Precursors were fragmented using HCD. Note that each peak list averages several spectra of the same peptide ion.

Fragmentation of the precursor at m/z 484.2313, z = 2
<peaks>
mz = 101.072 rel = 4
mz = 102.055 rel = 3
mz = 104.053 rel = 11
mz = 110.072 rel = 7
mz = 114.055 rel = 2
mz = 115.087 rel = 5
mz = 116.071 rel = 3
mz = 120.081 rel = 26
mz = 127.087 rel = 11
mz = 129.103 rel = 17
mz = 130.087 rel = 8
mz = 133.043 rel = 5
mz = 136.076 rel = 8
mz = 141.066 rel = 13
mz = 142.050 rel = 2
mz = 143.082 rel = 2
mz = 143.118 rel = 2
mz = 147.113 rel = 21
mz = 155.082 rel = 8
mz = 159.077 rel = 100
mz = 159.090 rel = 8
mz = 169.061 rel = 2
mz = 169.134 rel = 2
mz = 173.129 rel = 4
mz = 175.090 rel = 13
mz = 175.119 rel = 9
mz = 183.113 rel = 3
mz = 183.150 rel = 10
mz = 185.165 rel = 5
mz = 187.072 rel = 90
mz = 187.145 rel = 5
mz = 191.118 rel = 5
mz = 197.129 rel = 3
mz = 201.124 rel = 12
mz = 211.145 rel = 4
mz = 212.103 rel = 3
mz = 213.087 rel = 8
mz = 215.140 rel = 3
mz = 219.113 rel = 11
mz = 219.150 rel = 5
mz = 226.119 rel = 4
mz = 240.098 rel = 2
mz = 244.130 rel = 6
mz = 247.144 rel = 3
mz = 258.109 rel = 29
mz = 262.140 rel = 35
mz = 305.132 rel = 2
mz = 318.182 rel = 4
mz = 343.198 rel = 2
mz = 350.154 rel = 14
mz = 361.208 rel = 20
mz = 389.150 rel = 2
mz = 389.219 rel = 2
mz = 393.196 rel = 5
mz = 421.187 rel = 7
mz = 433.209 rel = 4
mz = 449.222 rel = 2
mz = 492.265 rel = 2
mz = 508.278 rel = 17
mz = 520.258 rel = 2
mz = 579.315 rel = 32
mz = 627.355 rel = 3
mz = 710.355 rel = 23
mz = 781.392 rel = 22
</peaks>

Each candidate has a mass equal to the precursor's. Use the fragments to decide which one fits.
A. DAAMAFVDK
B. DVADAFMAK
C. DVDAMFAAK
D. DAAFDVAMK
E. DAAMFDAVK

DAAMAFVDK, option A. Matches among the b and y ions: 10 for A, 1 for B, 1 for C, 5 for D and 7 for E.

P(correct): 0.99
Fragment ions:
y(1): 147.113
y(2): 262.140
y(3): 361.208
y(4): 508.278
y(5): 579.315
y(6): 710.355
y(7): 781.392
b(2): 187.072
b(3): 258.109
b(4): 389.150
y(1)-H2O: 129.103
y(1)-NH3: 130.087
y(2)-H2O: 244.130
y(3)-H2O: 343.198
b(2)-H2O: 169.061
b(3)-H2O: 240.098
a(2): 159.077
AA-CO internal: 115.087
AA internal: 143.082
AF-CO internal: 191.118
AF internal: 219.113
FV-CO internal: 219.150
FV internal: 247.144
AFV internal: 318.182
MAF internal: 350.154
AMAF internal: 421.187
AFVD internal: 433.209
MAFV internal: 449.222
imm(M): 104.053
imm(F): 120.081